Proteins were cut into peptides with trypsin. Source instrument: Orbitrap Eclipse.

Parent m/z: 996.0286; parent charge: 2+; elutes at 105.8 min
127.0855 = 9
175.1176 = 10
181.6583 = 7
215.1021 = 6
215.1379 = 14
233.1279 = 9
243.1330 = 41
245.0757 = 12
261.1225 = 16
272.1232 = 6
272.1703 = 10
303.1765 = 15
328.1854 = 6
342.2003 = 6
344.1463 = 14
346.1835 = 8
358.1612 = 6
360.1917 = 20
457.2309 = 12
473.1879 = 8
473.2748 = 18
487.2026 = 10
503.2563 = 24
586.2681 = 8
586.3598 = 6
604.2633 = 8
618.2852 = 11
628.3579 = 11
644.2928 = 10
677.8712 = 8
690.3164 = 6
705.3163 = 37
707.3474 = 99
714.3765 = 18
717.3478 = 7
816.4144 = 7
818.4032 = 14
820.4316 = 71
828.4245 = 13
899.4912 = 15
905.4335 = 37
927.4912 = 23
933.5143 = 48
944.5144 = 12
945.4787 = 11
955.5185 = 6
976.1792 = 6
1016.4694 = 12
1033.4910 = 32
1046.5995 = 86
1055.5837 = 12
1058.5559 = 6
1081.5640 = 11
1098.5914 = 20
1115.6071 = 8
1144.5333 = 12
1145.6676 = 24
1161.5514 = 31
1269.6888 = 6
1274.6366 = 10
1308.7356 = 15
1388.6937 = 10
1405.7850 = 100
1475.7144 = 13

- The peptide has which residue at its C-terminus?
  Arginine, symbol R.

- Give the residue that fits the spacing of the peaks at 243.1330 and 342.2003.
  A difference of 99.0673 is observed; it matches valine (V), residue mass 99.0684.

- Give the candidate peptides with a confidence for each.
  IEVDEPYVLILPTYGGGR 99%

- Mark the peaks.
  y1 175.1176, int VD 215.1021, a2 215.1379, int PY-CO 233.1279, b2 243.1330, int DE 245.0757, int PY 261.1225, b3 342.2003, int EVD 344.1463, y4 346.1835, int PYV 360.1917, b4 457.2309, int EVDE 473.1879, int PYVL 473.2748, b5 586.2681, int PYVLI 586.3598, y7-NH3 690.3164, y7 707.3474, y15-H2O²⁺ 816.4144, y8 820.4316, y9 933.5143, y10 1046.5995, b9 1058.5559, y11 1145.6676, y12 1308.7356, y13 1405.7850

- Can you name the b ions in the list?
  b2, b3, b4, b5 and b9.